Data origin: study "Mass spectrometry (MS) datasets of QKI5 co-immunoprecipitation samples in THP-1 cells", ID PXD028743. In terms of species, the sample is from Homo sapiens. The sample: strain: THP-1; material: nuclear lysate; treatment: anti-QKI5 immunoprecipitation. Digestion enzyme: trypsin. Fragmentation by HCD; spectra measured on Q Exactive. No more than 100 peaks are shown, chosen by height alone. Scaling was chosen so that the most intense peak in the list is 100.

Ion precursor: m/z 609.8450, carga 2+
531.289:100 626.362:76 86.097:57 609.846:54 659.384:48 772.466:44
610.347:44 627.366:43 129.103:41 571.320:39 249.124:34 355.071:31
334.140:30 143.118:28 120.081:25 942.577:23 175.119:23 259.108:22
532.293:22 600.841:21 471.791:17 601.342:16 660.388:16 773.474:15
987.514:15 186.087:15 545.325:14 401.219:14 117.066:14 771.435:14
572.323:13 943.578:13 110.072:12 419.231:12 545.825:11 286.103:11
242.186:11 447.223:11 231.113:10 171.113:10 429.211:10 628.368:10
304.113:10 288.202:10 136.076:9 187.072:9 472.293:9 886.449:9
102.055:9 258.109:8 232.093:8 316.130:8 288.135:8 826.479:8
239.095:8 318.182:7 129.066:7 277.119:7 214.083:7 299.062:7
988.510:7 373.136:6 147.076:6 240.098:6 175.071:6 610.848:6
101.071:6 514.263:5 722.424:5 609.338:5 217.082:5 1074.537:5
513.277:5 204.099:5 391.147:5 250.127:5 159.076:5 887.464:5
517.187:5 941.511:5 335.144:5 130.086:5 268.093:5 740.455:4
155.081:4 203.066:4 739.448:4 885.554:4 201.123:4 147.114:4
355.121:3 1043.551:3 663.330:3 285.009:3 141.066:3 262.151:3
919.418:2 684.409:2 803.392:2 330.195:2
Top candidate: EFGLLKPTSAR (confidence 99%)
Calculated monoisotopic mass: 1217.6768 Da
Explained intensity: 57%
Cleavages seen: 7 of 10
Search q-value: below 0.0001
Protein: Zinc finger protein 638 (ZNF638, Q14966)
Organism: Homo sapiens
Precursor neutral mass: 1217.675 Da
Residues the ladder does not order: P7-A10
Peak labels:
86.097	L/I immonium
102.055	a1
120.081	F immonium
141.066	internal SA-H2O
143.118	internal GL-CO
159.076	internal SA
171.113	internal GL
175.119	y1
242.186	internal LK
249.124	a2
250.127	a2+i
259.108	b2-H2O
277.119	b2
316.130	b3-H2O
318.182	internal FGL
330.195	y6(2+)
334.140	b3
335.144	b3+i
419.231	a4
429.211	b4-H2O
447.223	b4
471.791	y9(2+)
472.293	y9(2+)+i
513.277	y5-H2O
514.263	y5-NH3
531.289	y5
532.293	y5+i
545.325	y10(2+)
545.825	y10(2+)+i
600.841	precursor-H2O(2+)
601.342	precursor-H2O(2+)+i
609.846	precursor(2+)
610.347	precursor(2+)+i
610.848	precursor(2+)+2i
659.384	y6
660.388	y6+i
772.466	y7
773.474	y7+i
885.554	y8
942.577	y9
943.578	y9+i